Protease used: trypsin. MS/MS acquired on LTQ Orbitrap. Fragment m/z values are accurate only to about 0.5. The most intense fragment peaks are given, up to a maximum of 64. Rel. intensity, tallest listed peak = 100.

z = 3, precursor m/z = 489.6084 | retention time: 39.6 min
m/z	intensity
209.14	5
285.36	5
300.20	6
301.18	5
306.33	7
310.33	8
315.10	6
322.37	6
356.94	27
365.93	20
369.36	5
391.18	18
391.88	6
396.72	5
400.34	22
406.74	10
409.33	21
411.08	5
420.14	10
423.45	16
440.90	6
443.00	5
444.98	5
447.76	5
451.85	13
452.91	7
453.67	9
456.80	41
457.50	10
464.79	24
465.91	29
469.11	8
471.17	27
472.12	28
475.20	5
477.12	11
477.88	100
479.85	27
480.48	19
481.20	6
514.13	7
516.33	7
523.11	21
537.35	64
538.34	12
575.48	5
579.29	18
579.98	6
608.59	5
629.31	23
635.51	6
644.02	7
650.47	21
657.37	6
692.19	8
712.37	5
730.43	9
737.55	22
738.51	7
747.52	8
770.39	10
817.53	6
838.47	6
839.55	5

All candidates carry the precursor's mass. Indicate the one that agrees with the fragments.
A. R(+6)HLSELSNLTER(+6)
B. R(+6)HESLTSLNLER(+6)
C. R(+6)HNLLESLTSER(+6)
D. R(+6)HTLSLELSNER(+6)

Answer: B

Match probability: 0.99
Interpreted peaks: y2 (310.33); y3 (423.45); y4 (537.35); y5 (650.47); y6 (737.55); y6++ (369.36); y7 (838.47); y7++ (420.14); b2 (300.20); b4 (516.33); b5 (629.31); b6 (730.43); b6++ (365.93); b7 (817.53); b7++ (409.33); b8++ (465.91); b9++ (523.11); b10++ (579.29); b6-H2O++ (356.94); b7-H2O++ (400.34); b8-H2O++ (456.80); y4 iso1 (538.34); y6 iso1 (738.51)